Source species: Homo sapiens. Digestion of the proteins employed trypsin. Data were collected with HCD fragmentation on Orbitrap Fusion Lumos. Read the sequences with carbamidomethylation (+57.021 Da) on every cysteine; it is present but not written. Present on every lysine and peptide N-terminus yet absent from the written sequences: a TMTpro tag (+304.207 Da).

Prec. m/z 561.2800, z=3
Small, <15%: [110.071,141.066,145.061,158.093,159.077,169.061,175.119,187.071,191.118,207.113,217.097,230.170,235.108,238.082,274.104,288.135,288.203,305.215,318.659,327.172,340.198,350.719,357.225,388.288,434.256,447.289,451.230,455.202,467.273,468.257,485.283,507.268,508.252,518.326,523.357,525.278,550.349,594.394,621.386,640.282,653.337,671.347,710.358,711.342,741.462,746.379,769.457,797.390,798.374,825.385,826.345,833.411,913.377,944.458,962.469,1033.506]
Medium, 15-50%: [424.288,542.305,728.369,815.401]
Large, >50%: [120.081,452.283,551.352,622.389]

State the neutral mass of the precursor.
1680.818 Da, which is the difference m/z − 1.00728 multiplied by 3.

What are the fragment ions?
{"175.119": "y(1)", "288.203": "y(2)", "455.202": "y(3)", "640.282": "y(5)", "826.345": "y(7)", "913.377": "y(8)", "452.283": "b(1)", "551.352": "b(2)", "622.389": "b(3)", "769.457": "b(4)", "158.093": "y(1)-17", "357.225": "y(3)-98", "485.283": "y(4)-98", "542.305": "y(5)-98", "671.347": "y(6)-98", "728.369": "y(7)-98", "815.401": "y(8)-98", "962.469": "y(9)-98", "1033.506": "y(10)-98", "424.288": "a(1)", "523.357": "a(2)", "594.394": "a(3)", "741.462": "a(4)", "145.061": "int SG", "159.077": "int GE-28", "169.061": "int GE-18", "187.071": "int GE", "207.113": "int FS-28", "217.097": "int FS-18", "235.108": "int FS", "274.104": "int SGE", "120.081": "immonium F", "305.215": "whole tag"}

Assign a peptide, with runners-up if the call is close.
FVAFSGEGQS[Phospho]LR
P(correct): 99%

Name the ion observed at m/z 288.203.
At m/z 288.203: y(2), corresponding to the last 2 residues (LR), charge 1+.

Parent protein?
Ubiquitin recognition factor in ER-associated degradation protein 1 (UFD1, Q92890), residues 290 to 301.